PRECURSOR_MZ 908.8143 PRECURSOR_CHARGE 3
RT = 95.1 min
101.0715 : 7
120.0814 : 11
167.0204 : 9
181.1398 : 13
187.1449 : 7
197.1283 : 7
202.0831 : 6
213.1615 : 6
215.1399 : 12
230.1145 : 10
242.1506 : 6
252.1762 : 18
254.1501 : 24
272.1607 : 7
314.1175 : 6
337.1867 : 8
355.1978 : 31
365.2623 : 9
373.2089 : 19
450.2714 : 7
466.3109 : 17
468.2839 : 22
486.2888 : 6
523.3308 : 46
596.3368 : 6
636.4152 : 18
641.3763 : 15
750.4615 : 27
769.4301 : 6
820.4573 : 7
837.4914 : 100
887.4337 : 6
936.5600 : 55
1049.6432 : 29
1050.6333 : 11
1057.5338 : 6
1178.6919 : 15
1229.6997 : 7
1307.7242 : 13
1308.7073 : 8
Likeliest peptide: GTITIQDTGIGMTQEELVSNLGTIAR(+6.02) (99%)
Chemical formula: C108[13C]6H196N32O42S
Precursor error: +3.8 ppm
Explained intensity: 85%
Bonds covered: 15 of 25
Source protein: Heat shock protein 75 kDa, mitochondrial (TRAP1, Q12931)
Location: 152-177
Species: Homo sapiens
Order not fixed by the main ion series: G1-I3, Q6-Q14
Assigned peaks:
Imm-Q 101.0715
y1 181.1398
internal-TI-CO 187.1449
internal-TI-H2O 197.1283
internal-SN 202.0831
internal-LV 213.1615
internal-TI 215.1399
internal-TQ 230.1145
internal-IQ 242.1506
y2 252.1762
b3-H2O 254.1501
b3 272.1607
b4-H2O 355.1978
y3 365.2623
b4 373.2089
y4 466.3109
b5-H2O 468.2839
b5 486.2888
y5 523.3308
b6-H2O 596.3368
y6 636.4152
y7 750.4615
y8-NH3 820.4573
y8 837.4914
y9 936.5600
y10 1049.6432
y11 1178.6919
y12 1307.7242

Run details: Sample origin: Homo sapiens. Digestion of the proteins employed trypsin. Instrument: Q Exactive, HCD.